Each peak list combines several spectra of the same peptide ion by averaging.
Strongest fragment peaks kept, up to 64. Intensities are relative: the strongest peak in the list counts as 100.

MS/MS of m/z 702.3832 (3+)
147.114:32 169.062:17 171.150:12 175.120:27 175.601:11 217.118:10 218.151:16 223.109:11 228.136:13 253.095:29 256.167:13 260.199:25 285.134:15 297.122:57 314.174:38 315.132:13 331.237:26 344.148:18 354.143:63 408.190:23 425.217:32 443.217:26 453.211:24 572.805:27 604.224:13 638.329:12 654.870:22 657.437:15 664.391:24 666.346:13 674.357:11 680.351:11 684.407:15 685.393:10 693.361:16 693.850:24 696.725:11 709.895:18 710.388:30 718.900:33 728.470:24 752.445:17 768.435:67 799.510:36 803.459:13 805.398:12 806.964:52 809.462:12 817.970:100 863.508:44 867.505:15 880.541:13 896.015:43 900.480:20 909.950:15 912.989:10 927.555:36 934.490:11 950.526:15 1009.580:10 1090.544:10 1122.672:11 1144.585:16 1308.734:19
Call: EGQGVVVQGELEKGNHILAK (99%)
Modified residues: none | Monoisotopic mass: 2104.1277 Da | Protein match: Cytochrome c-type biogenesis protein CcmE (ccmE, P69490) | Residues: 105-124 | Taxon: Escherichia coli | Order taken from the database: E1-Q3, G9-E10, G14-I17
Labelled peaks:
147.114 → y1
169.062 → b2-H2O
218.151 → y2
228.136 → int VQ
256.167 → int GVV
297.122 → b3-H2O
315.132 → b3
331.237 → y3
354.143 → b4-H2O
453.211 → b5-H2O
654.870 → y12++
709.895 → y13-H2O++
710.388 → y13-NH3++
718.900 → y13++
752.445 → y7
768.435 → y14++
809.462 → y15-NH3++
817.970 → y15++
863.508 → y8-NH3
867.505 → y16++
880.541 → y8
896.015 → y17++
1009.580 → y9
1122.672 → y10
1308.734 → y12

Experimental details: Taxon: Escherichia coli. The technique used to fragment the peptides was HCD.